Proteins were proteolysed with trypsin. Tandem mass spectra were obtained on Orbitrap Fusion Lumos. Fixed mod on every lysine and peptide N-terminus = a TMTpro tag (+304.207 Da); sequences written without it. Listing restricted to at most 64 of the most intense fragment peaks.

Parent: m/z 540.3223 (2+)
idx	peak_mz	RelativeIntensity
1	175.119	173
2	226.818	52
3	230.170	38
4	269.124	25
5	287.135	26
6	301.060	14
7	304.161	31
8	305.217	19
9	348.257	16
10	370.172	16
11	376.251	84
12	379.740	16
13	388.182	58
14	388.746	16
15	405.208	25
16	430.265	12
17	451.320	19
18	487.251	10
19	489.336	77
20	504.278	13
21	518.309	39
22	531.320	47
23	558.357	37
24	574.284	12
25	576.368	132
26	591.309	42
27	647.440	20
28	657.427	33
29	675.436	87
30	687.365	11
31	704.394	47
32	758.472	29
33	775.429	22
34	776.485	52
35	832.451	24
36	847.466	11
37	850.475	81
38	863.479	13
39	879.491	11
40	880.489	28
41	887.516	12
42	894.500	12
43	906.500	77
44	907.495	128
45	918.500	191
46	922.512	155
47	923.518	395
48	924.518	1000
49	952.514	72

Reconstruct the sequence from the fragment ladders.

A neutral mass of 1078.630 Da follows from the precursor at m/z 540.3223 with charge 2+.

y series, read from the C-terminus, starting from water plus a proton (19.018):
y1 175.119: +156.101 = R
y2 304.161: +129.042 = E
y3 405.208: +101.047 = T
y4 504.278: +99.070 = V
y5 591.309: +87.031 = S
y6 704.394: +113.085 = L/I
Whole peptide (MH+) minus the last y ion: 375.24 = A with the terminal +304.21

b ions: N-terminus first, starting mass one proton (1.007):
b1 376.251: +375.244 = A with the terminal +304.21
b2 489.336: +113.085 = L/I
b3 576.368: +87.032 = S
b4 675.436: +99.068 = V
b5 776.485: +101.049 = T
What remains between the final b ion and the whole peptide (MH+, less water)? 285.14 = possibly E + R, or V + W (order not shown)

The peptide that matches is AISVTER, with a calculated mass of 1078.631 Da. These steps cannot tell L from I.

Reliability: 99%
Annotated peaks: 175.119 y1 | 287.135 y2-NH3 | 304.161 y2 | 305.217 cleaved tag | 348.257 a1 | 376.251 b1 | 388.182 y3-NH3 | 405.208 y3 | 487.251 y4-NH3 | 489.336 b2 | 504.278 y4 | 531.320 precursor-H2O++ | 558.357 b3-H2O | 574.284 y5-NH3 | 576.368 b3 | 591.309 y5 | 647.440 a4 | 657.427 b4-H2O | 675.436 b4 | 687.365 y6-NH3 | 704.394 y6 | 758.472 b5-H2O | 776.485 b5 | 887.516 b6-H2O